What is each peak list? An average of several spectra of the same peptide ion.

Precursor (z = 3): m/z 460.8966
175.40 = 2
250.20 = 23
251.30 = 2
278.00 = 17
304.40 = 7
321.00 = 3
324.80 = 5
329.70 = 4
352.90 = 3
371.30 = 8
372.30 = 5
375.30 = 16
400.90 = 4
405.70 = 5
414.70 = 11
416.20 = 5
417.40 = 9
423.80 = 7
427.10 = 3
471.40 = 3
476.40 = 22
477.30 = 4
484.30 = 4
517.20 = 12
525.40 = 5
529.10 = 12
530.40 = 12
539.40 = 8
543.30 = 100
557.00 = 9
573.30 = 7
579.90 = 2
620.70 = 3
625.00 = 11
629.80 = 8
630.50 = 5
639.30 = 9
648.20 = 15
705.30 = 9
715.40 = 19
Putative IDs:
#1 NYGSLIGEATAER - confident
Modifications: none
Elemental formula: C58H93N17O22
Bonds covered: 7 of 12
Protein match: Cell shape-determining protein MreB (mreB, P0A9X4)
Protein positions: 205-217
Organism: Escherichia coli
Assigned peaks:
250.20 → a2
278.00 → b2
324.80 → b6^2
375.30 → y3
414.70 → y8-H2O^2
423.80 → y8^2
476.40 → y4
477.30 → y4+i
517.20 → b5-H2O
530.40 → b11-H2O^2 or y5-NH3
539.40 → b11^2
543.30 → y11-H2O^2
625.00 → y12-H2O^2
648.20 → b6
705.30 → b7
715.40 → y7-H2O

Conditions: Organism(s): Escherichia coli. Fragmentation was done with CID. MS2 resolution: low (0.5 m/z tolerance).